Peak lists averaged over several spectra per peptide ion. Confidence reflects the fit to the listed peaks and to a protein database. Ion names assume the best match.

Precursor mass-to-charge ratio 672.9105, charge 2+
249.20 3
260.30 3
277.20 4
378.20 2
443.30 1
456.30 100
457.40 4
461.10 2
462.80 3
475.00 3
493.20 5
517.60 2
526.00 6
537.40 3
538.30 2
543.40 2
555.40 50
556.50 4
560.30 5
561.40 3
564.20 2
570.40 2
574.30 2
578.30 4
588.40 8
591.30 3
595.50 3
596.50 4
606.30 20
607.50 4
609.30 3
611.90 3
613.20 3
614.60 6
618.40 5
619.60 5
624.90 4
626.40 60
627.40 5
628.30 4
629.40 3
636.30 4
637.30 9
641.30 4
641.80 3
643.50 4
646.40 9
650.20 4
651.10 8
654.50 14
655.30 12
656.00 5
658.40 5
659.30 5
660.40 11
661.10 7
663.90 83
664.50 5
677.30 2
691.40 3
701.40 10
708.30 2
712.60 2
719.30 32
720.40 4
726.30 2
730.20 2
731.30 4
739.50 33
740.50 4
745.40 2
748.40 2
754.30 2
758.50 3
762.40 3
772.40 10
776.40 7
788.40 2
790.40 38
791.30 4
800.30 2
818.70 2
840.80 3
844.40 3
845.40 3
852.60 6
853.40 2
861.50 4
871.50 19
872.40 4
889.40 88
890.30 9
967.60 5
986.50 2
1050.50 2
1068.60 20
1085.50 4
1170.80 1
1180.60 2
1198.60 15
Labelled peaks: y2 (260.30), y4 (456.30), y5 (555.40), y6 (626.40), y7 (739.50), y8 (852.60), y9 (967.60), y10 (1068.60), b2 (277.20), b3 (378.20), b4 (493.20), b5 (606.30), b6 (719.30), b7 (790.40), b8 (889.40), b9 (986.50), b11 (1198.60), y5-H2O (537.40), b6-H2O (701.40), b7-H2O (772.40), b8-H2O (871.50), a2 (249.20), a5 (578.30), a6 (691.40), a7 (762.40), a8 (861.50), p-H2O^2 (663.90), y4 isotope (457.40), y5 isotope (556.50), y6 isotope (627.40), b6 isotope (720.40), y7 isotope (740.50), b7 isotope (791.30), y8 isotope (853.40), b8-H2O isotope (872.40), b8 isotope (890.30)
Call: IYTDLLAVPVIK
Assignment confidence: 0.99
Modifications: none; Molecular formula: C65H109N13O17; Monoisotopic mass: 1343.8064 Da; Share of listed intensity explained: 72%; Cleavages seen: 10 of 11

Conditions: The material is from Schizosaccharomyces pombe. Tandem mass spectra were obtained by CID. The fragment scans are low resolution (about ±0.5 m/z).